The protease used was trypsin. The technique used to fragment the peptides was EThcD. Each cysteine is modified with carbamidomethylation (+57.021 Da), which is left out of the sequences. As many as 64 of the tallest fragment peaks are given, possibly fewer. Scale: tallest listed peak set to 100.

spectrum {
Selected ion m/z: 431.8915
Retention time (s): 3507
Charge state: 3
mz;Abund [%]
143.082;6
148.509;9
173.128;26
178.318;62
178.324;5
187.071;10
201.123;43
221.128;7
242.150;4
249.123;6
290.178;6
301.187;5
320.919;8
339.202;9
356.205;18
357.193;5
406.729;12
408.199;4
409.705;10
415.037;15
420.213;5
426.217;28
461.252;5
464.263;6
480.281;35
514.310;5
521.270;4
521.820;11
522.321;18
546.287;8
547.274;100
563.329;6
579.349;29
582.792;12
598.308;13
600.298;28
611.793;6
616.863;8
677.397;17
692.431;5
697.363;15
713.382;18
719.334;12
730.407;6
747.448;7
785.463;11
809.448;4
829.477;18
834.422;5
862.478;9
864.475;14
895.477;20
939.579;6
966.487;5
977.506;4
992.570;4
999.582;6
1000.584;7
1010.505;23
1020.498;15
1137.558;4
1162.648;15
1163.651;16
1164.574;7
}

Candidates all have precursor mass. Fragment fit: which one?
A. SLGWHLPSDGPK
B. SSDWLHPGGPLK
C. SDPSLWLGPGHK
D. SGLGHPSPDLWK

(A)
Matched b, y, c and z ions stand at 15 for A, 2 for B, 3 for C and 3 for D.

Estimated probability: 99%
Ions assigned: {"y10++": 547.274, "b2+": 201.123, "p-NH3+++": 426.217, "y6+": 600.298, "a2+": 173.128, "c9+": 1010.505, "c8+": 895.477, "y7+": 713.382, "z7+": 697.363, "z9+": 1020.498, "c5+": 598.308, "c11++": 582.792, "c11+": 1164.574, "y3+": 301.187, "y7++": 357.193, "z8+": 834.422, "c4+": 461.252}